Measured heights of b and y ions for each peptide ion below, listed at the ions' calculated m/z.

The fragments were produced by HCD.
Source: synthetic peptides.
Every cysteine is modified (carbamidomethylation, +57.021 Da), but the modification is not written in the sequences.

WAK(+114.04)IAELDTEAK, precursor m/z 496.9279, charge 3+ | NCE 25
147.113;10 "y1+"
218.150;15 "y2+"
250.634;1 "b3++"
258.124;9 "b2+"
282.137;2 "y5++"
338.679;13 "y6++"
342.695;6 "b5++"
347.193;6 "y3+"
407.216;11 "b6++"
438.719;4 "y8++"
448.240;25 "y4+"
463.758;4 "b7++"
495.261;2 "y9++"
500.262;11 "b3+"
521.272;2 "b8++"
563.267;100 "y5+"
613.346;16 "b4+"
616.330;15 "y10++"
651.849;16 "y11++"
676.351;68 "y6+"
684.383;14 "b5+"
805.394;42 "y7+"
813.425;33 "b6+"
876.431;22 "y8+"
989.515;5 "y9+"

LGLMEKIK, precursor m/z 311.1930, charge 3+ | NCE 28
147.113;21 "y1+"
171.113;23 "b2+"
260.197;22 "y2+"
284.197;4 "b3+"
324.691;15 "y5++"
381.233;8 "y6++"
388.292;23 "y3+"
409.744;11 "y7++"
517.334;43 "y4+"
648.375;100 "y5+"

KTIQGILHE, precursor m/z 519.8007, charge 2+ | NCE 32
148.060;4 "y1+"
230.150;14 "b2+"
285.119;100 "y2+"
343.234;6 "b3+"
398.203;37 "y3+"
405.229;2 "y7++"
446.274;23 "b8++"
471.293;3 "b4+"
511.287;38 "y4+"
528.314;4 "b5+"
568.309;41 "y5+"
641.398;16 "b6+"
696.367;15 "y6+"
754.482;51 "b7+"
809.452;44 "y7+"
891.541;3 "b8+"
910.499;53 "y8+"

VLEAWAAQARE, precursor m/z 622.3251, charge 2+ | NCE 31
213.160;70 "b2+"
304.162;6 "y2+"
342.202;35 "b3+"
375.199;14 "y3+"
413.239;19 "b4+"
416.209;6 "y7++"
503.257;20 "y4+"
574.294;59 "y5+"
599.319;7 "b5+"
645.331;100 "y6+"
670.356;4 "b6+"
831.411;88 "y7+"
902.448;67 "y8+"
1031.490;82 "y9+"

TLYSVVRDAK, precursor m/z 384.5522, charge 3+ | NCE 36
147.113;23 "y1+"
215.139;10 "b2+"
218.150;32 "y2+"
333.177;6 "y3+"
344.211;3 "y6++"
387.727;6 "y7++"
469.259;2 "y8++"
489.278;11 "y4+"
588.346;38 "y5+"
687.415;39 "y6+"
774.447;100 "y7+"
937.510;7 "y8+"

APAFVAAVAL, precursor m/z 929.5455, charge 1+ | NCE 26
169.097;2 "b2+"
240.134;3 "b3+"
387.203;10 "b4+"
486.271;47 "b5+"
543.350;2 "y6+"
557.308;66 "b6+"
628.345;88 "b7+"
727.414;100 "b8+"
798.451;34 "b9+"

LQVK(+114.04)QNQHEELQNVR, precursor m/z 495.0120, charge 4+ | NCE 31
175.119;23 "y1+"
242.150;66 "b2+"
258.648;2 "y4++"
274.187;22 "y2+"
292.182;9 "b4++"
315.190;1 "y5++"
341.218;12 "b3+"
356.211;2 "b5++"
388.230;100 "y3+"
450.225;4 "b10+++"
512.762;10 "y8++"
516.289;48 "y4+"
546.276;11 "y12+++"
568.620;2 "b13+++"
579.299;24 "y13+++"
583.356;5 "b4+"
610.313;22 "b9++"
621.986;3 "y14+++"
629.373;8 "y5+"
633.813;14 "y10++"
674.834;53 "b10++"
697.842;12 "y11++"
731.376;14 "b11++"
758.416;8 "y6+"
818.911;6 "y12++"
887.458;7 "y7+"
1024.517;3 "y8+"

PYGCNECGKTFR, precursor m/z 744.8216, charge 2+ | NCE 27
175.119;12 "y1+"
261.123;25 "b2+"
318.145;14 "b3+"
322.187;8 "y2+"
423.235;24 "y3+"
449.216;1 "y7++"
478.175;9 "b4+"
506.237;3 "y8++"
551.330;5 "y4+"
586.253;9 "y9++"
592.218;5 "b5+"
608.352;13 "y5+"
614.763;100 "y10++"
696.295;98 "y11++"
721.261;11 "b6+"
768.382;29 "y6+"
881.292;3 "b7+"
897.425;15 "y7+"
1011.468;25 "y8+"
1066.408;10 "b9+"
1167.456;2 "b10+"
1171.498;16 "y9+"
1228.520;76 "y10+"
1314.524;5 "b11+"
1391.583;17 "y11+"

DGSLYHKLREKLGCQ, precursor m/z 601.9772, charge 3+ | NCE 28
147.076;57 "y1+"
173.056;13 "b2+"
260.088;23 "b3+"
307.107;6 "y2+"
364.129;4 "y3+"
373.172;6 "b4+"
445.729;4 "y7++"
477.213;2 "y4+"
502.271;11 "y8++"
535.791;2 "b9++"
566.319;23 "y9++"
605.308;4 "y5+"
634.848;64 "y10++"
664.359;6 "b11++"
673.294;6 "b6+"
716.380;100 "y11++"
720.902;6 "b12++"
734.350;4 "y6+"
749.412;11 "b13++"
772.922;34 "y12++"
801.389;4 "b7+"
816.438;28 "y13++"
829.428;34 "b14++"
844.949;11 "y14++"

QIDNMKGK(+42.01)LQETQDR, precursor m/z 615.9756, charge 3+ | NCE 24
175.119;5 "y1+"
242.150;14 "b2+"
290.146;4 "y2+"
388.680;7 "y6++"
418.204;7 "y3+"
445.222;7 "y7++"
479.245;2 "b8++"
519.252;28 "y4+"
535.787;4 "b9++"
558.786;2 "y9++"
622.833;16 "y10++"
648.295;42 "y5+"
688.354;13 "y11++"
745.375;15 "y12++"
776.353;31 "y6+"
787.377;16 "b7+"
802.888;100 "y13++"
859.431;12 "y14++"
889.437;11 "y7+"
1116.564;4 "y9+"

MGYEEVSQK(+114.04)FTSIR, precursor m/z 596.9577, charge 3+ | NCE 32
175.119;18 "y1+"
189.069;19 "b2+"
288.203;9 "y2+"
352.133;13 "b3+"
375.235;36 "y3+"
433.248;12 "y6++"
476.283;53 "y4+"
481.175;4 "b4+"
497.277;6 "y7++"
540.793;11 "y8++"
590.328;6 "y9++"
610.218;7 "b5+"
623.351;100 "y5+"
709.286;6 "b6+"
719.370;6 "y11++"
800.902;8 "y12++"
829.413;12 "y13++"
865.489;42 "y6+"
993.548;17 "y7+"
1080.580;66 "y8+"
1179.648;14 "y9+"
1308.691;9 "y10+"